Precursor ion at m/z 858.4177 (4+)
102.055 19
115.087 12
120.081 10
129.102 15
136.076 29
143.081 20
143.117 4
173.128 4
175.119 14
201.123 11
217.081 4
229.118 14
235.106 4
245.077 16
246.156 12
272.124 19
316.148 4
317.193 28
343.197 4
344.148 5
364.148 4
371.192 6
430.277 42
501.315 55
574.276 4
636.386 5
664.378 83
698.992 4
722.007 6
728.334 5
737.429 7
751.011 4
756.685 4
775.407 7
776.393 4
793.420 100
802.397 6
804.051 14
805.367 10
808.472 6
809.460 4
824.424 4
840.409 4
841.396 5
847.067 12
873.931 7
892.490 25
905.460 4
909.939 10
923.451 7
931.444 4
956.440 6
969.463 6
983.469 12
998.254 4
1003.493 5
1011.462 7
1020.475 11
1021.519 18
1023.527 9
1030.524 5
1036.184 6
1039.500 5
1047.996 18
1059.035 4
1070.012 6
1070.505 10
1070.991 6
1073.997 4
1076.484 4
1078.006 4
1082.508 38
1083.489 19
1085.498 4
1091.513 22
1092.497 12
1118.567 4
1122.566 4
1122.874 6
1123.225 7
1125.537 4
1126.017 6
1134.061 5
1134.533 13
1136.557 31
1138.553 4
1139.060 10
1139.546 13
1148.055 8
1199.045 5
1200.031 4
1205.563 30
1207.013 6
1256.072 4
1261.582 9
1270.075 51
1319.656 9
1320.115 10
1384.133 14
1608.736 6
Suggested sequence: AAEVQNNQDNHHHLPLFESIDEVEYAIAAR
Reliability: 0.99
Elemental formula: C149H224N44O50 | Theoretical neutral mass: 3429.6338 Da | Mass error: +2.3 ppm | Backbone bonds with an ion: 18 of 29 | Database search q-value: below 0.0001 | Protein: DNA-directed RNA polymerase subunit beta' (rpoC, B2UQY1) | Position in protein: 522-551 | Taxon: Akkermansia muciniphila | Precursor neutral mass: 3429.642 Da | Order not shown by the fragments: Q5-L14, P15-L16
Matched peaks:
y1: 175.119
y2: 246.156
y3: 317.193
y4: 430.277
y5: 501.315
y6: 664.378
y7: 793.420
y8: 892.490
y9: 1021.519
y10: 1136.557
b2: 143.081
b3: 272.124
b4: 371.192
b14: 1608.736
b16++: 909.939
b17++: 983.469
b18++: 1047.996
b18+++: 698.992
b19++: 1091.513
b20++: 1148.055
b21++: 1205.563
b21+++: 804.051
b22++: 1270.075
b22+++: 847.067
b24++: 1384.133
y7-H2O: 775.407
y7-NH3: 776.393
y12-NH3: 1319.656
b19-H2O++: 1082.508
b20-NH3++: 1139.546
b22-NH3++: 1261.582
a2: 115.087
a4: 343.197
int(SI-CO): 173.128
int(SI): 201.123
int(ES): 217.081
int(EV): 229.118
int(YA): 235.106
int(DE): 245.077
int(SID): 316.148
int(DEV): 344.148
int(FES): 364.148
immonium E: 102.055
immonium F: 120.081
immonium Y: 136.076

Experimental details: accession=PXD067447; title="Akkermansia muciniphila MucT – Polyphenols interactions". The origin of the sample is Akkermansia muciniphila ATCC BAA-835. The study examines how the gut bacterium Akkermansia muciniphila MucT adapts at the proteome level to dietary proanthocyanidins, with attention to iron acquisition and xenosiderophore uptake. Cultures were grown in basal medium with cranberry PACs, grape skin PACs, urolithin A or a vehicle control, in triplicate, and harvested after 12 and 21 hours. Sample conditions: strain: MucT (ATCC BAA-835); material: cells; medium: basal medium; treatment: vehicle control; time: 21 h. The protease here was trypsin. Instrument: Orbitrap Exploris 480; fragmentation: HCD.